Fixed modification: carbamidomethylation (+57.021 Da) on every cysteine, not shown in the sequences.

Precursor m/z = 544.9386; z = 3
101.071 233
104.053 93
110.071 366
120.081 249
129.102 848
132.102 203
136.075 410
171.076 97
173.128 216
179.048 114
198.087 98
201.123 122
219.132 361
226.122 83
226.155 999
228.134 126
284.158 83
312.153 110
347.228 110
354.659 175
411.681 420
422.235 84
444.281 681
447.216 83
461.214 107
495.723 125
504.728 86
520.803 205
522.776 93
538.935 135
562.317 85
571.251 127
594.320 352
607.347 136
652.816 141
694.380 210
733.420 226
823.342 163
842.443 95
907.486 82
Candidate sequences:
  QSIMEHNVSYPKSL	secure, 99%
Mods: none
Molecular formula: C71H113N19O23S
Monoisotopic mass: 1631.7977 Da
Intensity explained: 65%
Backbone bonds with an ion: 9 of 13
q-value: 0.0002
Protein: Protein kinase C alpha type (PRKCA, P17252)
Position in protein: 548-561
Measured neutral mass: 1631.794 Da
Residues whose order the peaks leave open: Q1-I3, M4-E5, N7-V8
Fragment assignments: 226.155 = internal-PK, 444.281 = y4, 411.681 = b7-H2O^2, 136.075 = imm Y, 110.071 = imm H, 219.132 = y2, 101.071 = a1, 694.380 = y6, 132.102 = y1, 354.659 = b6-H2O^2, 823.342 = b7-NH3, 652.816 = y11^2, 607.347 = y5, 538.935 = precursor-H2O^3, 571.251 = b5-H2O, 201.123 = y2-H2O, 347.228 = y3, 312.153 = b3-NH3, 461.214 = b8-H2O^2, 198.087 = b2-H2O, 104.053 = imm M, 522.776 = y9^2, 504.728 = b9-H2O^2, 907.486 = y8

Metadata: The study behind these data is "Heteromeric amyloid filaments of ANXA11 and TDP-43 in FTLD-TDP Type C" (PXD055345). The sample is from Homo sapiens. Recorded for this sample: material: prefrontal cortex, sarkosyl-insoluble filament extract; clinical group: FTLD-TDP type C; extract: sarkosyl-insoluble, chymotrypsin digest; fraction: 4. Peptides were generated by digestion with chymotrypsin. Acquired on Q Exactive Plus with HCD.